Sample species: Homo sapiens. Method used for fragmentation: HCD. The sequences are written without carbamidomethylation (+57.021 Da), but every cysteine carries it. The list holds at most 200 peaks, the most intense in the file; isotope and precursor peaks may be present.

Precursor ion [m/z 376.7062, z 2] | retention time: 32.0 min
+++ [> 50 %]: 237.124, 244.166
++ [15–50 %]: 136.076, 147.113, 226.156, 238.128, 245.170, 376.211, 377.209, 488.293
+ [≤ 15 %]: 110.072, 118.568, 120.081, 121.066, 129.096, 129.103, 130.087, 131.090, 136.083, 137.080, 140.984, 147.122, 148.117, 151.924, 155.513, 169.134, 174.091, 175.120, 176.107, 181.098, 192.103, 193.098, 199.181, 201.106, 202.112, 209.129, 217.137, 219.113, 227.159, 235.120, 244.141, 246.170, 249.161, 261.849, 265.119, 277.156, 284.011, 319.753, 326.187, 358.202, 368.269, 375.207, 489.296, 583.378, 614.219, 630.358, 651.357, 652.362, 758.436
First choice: TYLMPK, probable
Modifications: none
Formula: C35H57N7O9S
Precursor mass error: +5.3 ppm
Bonds covered: 4 of 5
Precursor neutral mass: 751.398 Da
Identified fragments: y_1-H2O at 129.103, y_1-NH3 at 130.087, y_1-NH3 iso1 at 131.090, imm(Y) at 136.076, imm(Y) iso1 at 137.080, y_1 at 147.113, y_1 iso1 at 148.117, y_2-H2O at 226.156, y_2-H2O iso1 at 227.159, a_2 at 237.124, a_2 iso1 at 238.128, y_2 at 244.166, y_2 iso1 at 245.170, internal-YL-CO at 249.161, b_2 at 265.119, internal-YL at 277.156, y_4 at 488.293, y_4 iso1 at 489.296, y_5 at 651.357, y_5 iso1 at 652.362